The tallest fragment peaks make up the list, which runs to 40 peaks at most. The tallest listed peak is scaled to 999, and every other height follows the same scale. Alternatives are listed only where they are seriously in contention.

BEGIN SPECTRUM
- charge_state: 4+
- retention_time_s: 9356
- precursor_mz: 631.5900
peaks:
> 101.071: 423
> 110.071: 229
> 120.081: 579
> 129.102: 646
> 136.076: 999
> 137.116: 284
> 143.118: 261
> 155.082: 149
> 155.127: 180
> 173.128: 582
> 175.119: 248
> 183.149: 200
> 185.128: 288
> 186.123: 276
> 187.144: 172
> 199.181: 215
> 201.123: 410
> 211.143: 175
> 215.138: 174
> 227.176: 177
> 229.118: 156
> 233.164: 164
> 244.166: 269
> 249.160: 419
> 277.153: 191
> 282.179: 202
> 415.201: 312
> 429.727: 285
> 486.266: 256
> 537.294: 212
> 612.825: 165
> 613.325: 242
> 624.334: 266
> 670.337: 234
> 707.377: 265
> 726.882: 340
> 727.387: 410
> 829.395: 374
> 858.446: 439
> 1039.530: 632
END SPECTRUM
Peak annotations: y1 +R 175.119; y6 829.395; y6^2 415.201; y8 +PL 1039.530; y10^2 +GK 612.825; y11^2 +D 670.337; y12^2 +L 726.882; b2 +LY 277.153; a2 249.160; Imm-Q 101.071; Imm-H 110.071; Imm-Y 136.076; y10^2 iso1 613.325; y12^2 iso1 727.387
ID: LYQPTGGQLLLDGKPLPQYEHR
Confidence: 90%
Next best: nothing close
Calculated monoisotopic mass: 2522.3282 Da
Intensity explained: 42%
Bond coverage: 7 of 21
Precursor neutral mass: 2522.331 Da

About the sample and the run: The material is from Homo sapiens. The sample: material: formalin-fixed paraffin-embedded tumor tissue; clinical group: diffuse large B-cell lymphoma; mixed: patient tumor and super-SILAC cell line standard; extract: tryptic peptides, strong anion exchange fractionation. The experiment used HCD for fragmentation.